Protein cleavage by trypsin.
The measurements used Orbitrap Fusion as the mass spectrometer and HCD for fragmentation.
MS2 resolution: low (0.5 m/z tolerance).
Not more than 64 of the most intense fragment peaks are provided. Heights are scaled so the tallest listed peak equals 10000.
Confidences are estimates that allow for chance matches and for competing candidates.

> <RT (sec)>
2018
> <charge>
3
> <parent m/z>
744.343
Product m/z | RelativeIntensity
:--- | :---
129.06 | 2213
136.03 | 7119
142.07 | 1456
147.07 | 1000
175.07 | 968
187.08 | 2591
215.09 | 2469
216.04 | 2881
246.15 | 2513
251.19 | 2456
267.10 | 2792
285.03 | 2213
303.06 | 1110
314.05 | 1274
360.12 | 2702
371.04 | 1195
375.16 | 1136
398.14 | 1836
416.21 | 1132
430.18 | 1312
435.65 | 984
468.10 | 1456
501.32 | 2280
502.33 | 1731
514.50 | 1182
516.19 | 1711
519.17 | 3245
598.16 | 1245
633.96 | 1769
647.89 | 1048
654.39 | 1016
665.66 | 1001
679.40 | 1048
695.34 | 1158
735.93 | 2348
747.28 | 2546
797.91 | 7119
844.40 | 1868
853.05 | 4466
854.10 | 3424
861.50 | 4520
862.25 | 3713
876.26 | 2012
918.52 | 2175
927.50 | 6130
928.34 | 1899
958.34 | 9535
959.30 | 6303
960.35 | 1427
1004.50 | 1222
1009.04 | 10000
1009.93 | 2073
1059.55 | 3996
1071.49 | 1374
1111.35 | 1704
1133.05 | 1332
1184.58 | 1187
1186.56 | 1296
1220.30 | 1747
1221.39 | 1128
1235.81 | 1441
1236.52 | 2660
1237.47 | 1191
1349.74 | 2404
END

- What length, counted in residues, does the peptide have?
  Number of residues: 20.

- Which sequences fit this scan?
  1. LTYMQSGTESEKELDSGEAR, confident, 99%

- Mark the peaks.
  * 1009.04 = y(18)++
* 136.03 = Y immonium
* 797.91 = y(15)++
* 927.50 = y(17)++
* 861.50 = y(16)++
* 853.05 = y(16)-H2O++
* 1059.55 = y(19)++
* 519.17 = y(5)
* 360.12 = b(3)-H2O
* 187.08 = a(2)
* 747.28 = y(7)
* 246.15 = y(2)
* 215.09 = b(2)
* 918.52 = y(17)-H2O++
* 876.26 = y(8)
* 1004.50 = y(9)
* 375.16 = y(3)
* 175.07 = y(1)

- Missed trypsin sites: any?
  1 found, after K12.

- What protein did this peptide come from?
  Vacuolar protein sorting-associated protein 13C isoform X1 (vps13c.L, A0A8J1MMF3), residues 3003 to 3022 (not unique: other genes encoding it, 1).

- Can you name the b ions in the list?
  b2.